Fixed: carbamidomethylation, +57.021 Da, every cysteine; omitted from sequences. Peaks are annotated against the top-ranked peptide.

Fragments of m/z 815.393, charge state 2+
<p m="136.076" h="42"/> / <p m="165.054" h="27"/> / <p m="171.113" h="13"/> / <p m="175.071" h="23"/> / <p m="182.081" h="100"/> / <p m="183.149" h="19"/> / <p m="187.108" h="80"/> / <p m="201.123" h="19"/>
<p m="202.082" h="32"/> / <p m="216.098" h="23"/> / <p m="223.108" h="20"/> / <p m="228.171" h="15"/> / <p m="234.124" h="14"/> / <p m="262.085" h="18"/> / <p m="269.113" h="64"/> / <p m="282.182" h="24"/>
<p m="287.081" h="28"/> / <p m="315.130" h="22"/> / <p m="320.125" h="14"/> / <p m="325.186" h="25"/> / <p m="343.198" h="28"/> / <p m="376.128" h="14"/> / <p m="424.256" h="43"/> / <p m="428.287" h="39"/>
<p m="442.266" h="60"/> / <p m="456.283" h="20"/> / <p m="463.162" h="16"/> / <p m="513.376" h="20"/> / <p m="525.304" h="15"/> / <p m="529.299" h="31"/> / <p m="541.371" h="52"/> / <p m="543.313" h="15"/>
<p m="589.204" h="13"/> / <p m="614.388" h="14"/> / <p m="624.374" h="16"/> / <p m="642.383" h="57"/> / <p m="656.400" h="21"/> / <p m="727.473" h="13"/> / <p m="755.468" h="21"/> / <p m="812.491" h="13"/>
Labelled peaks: 182.081 [y1], 269.113 [y2], 343.198 [b3], 442.266 [b4], 529.299 [b5], 642.383 [b6], 755.468 [b7], 812.491 [b8], 325.186 [b3-H2O], 424.256 [b4-H2O], 624.374 [b6-H2O], 187.108 [a2], 614.388 [a6], 727.473 [a7], 171.113 [int(IG)], 175.071 [int(SS)], 201.123 [int(SL)], 202.082 [int(NS)], 216.098 [int(TN)], 228.171 [int(VK)], 262.085 [int(CT)], 376.128 [int(CTN)], 428.287 [int(KVSL)], 463.162 [int(SCTN)], 136.076 [imm(Y)]
Sequence: DVKVSLIGSCTNSSY, probability 0.99
Backbone bonds with an ion: 8 of 14
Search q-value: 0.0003
Organism: Caenorhabditis elegans
Measured neutral mass: 1628.771 Da
Residues whose order the peaks leave open: D1-K3, S9-S13

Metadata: Sampled organism(s): Caenorhabditis elegans. The sample: strain: syp-4::ha(ie29); gfp::cosa-1(meIs8); genotype: HA-tagged SYP-4, GFP-tagged COSA-1; material: meiotic nuclei from germline; time: young adult (48 hours after L1); medium: peptone-enriched nematode growth medium with E. coli OP50; treatment: bait: anti-HA antibody (SYP-4::HA); extract: anti-HA immunoprecipitation, in-gel digestion. enzyme=chymotrypsin.